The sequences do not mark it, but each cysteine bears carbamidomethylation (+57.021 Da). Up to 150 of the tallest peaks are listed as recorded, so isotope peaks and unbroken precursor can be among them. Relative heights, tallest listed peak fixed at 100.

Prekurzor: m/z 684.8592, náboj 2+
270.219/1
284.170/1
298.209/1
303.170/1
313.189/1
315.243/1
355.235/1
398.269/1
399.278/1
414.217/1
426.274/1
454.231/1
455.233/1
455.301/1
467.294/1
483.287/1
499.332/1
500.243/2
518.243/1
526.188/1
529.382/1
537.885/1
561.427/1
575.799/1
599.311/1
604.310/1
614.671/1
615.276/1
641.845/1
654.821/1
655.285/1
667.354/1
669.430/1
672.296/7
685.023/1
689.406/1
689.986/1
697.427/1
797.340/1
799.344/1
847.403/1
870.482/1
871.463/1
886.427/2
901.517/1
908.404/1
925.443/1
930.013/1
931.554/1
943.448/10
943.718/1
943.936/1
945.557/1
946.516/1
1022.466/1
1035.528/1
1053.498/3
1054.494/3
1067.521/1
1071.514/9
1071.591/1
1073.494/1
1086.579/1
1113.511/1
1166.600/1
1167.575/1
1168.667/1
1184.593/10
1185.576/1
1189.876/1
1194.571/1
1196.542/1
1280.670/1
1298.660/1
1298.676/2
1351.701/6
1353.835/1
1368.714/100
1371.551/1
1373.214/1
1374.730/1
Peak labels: 270.219 -> a3, 284.170 -> y2, 355.235 -> int LLQ, 426.274 -> b4, 500.243 -> y4, 615.276 -> y5, 669.430 -> a6, 672.296 -> y6, 697.427 -> b6, 886.427 -> y7, 925.443 -> y8-H2O, 943.448 -> y8, 1053.498 -> y9-H2O, 1054.494 -> y9-H2O M+1, 1071.514 -> y9, 1167.575 -> y10-NH3, 1184.593 -> y10, 1368.714 -> precursor
Putative peptide: ALLQGK[hydroxyisobutyryl]GDSEHK (prob. 0.90)
PTMs: hydroxyisobutyrylation on K6
Elemental formula: C58H97N17O21
Share of listed intensity explained: 85%
Backbone bonds with an ion: 8 of 11
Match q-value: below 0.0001
Source protein: Myosin-9 (Myh9, Q8VDD5)
Observed mass: 1367.704 Da

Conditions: Organism of origin: Mus musculus. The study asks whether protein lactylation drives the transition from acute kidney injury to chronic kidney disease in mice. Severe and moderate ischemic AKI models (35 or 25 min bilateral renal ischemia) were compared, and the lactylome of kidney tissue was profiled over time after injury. Protease: trypsin. What were the spectra measured on? timsTOF Pro. Fragment peaks have been charge-reduced to 1+ wherever their charge could be determined.